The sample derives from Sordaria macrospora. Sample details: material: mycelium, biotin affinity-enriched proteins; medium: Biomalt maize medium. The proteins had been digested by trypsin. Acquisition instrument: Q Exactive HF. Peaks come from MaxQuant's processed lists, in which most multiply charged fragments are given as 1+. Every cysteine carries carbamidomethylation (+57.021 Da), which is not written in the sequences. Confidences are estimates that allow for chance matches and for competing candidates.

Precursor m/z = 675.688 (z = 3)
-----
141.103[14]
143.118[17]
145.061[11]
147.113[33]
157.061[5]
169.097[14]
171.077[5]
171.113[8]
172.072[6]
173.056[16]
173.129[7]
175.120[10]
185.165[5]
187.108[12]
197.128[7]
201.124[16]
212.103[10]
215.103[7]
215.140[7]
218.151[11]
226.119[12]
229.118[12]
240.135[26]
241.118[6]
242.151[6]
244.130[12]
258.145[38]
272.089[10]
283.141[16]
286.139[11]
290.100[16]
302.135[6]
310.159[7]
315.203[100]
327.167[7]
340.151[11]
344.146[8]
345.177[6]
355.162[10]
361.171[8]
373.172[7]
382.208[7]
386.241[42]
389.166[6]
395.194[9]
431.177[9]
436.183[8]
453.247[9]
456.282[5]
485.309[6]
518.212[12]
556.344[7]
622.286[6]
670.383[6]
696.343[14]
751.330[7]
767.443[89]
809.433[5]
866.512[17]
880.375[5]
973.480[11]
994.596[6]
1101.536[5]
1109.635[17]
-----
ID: N[+0.9840]GISSDVEIDKVPNAVAPAK - strong
Monoisotopic mass: 2024.0426 Da
Protein: Dolichyl-phosphate-mannose--protein mannosyltransferase (SMACR_08483, A0A8S8ZXY6)
Species: Sordaria macrospora
Precursor neutral mass: 2024.042 Da
Labelled peaks: 147.113 -> y(1) | 218.151 -> y(2) | 315.203 -> y(3) | 386.241 -> y(4) | 485.309 -> y(5) | 556.344 -> y(6) | 767.443 -> y(8) | 866.512 -> y(9) | 1109.635 -> y(11) | 173.056 -> b(2) | 286.139 -> b(3) | 373.172 -> b(4) | 201.124 -> y(2)-NH3 | 355.162 -> b(4)-H2O | 145.061 -> a(2) | 258.145 -> a(3) | 345.177 -> a(4) | 141.103 -> internal-AP-CO | 143.118 -> internal-GI-CO | 169.097 -> internal-AP | 171.113 -> internal-GI | 187.108 -> internal-DV-CO | 197.128 -> internal-VP | 212.103 -> internal-PN | 215.103 -> internal-DV | 229.118 -> internal-VE | 240.135 -> internal-APA | 242.151 -> internal-AVA | 244.130 -> internal-DK | 272.089 -> internal-SSD-H2O | 283.141 -> internal-PNA | 290.100 -> internal-SSD | 302.135 -> internal-SDV | 344.146 -> internal-DVE | 382.208 -> internal-VPNA | 389.166 -> internal-SSDV | 431.177 -> internal-SDVE | 453.247 -> internal-PNAVA | 456.282 -> internal-IDKV